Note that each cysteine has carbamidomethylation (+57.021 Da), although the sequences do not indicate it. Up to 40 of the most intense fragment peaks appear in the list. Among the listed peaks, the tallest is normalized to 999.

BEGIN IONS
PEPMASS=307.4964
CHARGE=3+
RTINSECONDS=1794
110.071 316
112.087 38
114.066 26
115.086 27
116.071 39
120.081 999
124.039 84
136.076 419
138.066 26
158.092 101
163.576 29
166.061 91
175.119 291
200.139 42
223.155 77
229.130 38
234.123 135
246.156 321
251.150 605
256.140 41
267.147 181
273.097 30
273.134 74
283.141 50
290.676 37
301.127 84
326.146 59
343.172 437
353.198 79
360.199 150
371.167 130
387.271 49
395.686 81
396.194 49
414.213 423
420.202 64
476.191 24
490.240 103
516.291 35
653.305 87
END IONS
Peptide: LHYFNAR
Chance of being right: 99%
Lower-ranked matches: none close
Mods: none
Chemical formula: C43H61N13O10
Mass error: +1.0 ppm
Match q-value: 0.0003
Neutral mass: 919.467 Da
Order taken from the database: L1-H2
Fragment assignments: 175.12 y1; 246.16 y2; 360.20 y3; 251.15 b2; 414.21 b3; 158.09 y1-NH3; 229.13 y2-NH3; 343.17 y3-NH3; 490.24 y4-NH3; 653.31 y5-NH3; 395.69 y6-NH3++; 223.16 a2; 273.13 HY-CO internal; 301.13 HY internal; 110.07 imm H; 112.09 imm R-NH3; 120.08 imm F; 136.08 imm Y

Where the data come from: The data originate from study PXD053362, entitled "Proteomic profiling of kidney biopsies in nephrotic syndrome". The analysed material came from Homo sapiens. For digestion, trypsin was used. The fragmentation method was HCD, and the measurements were made on Orbitrap Exploris 480.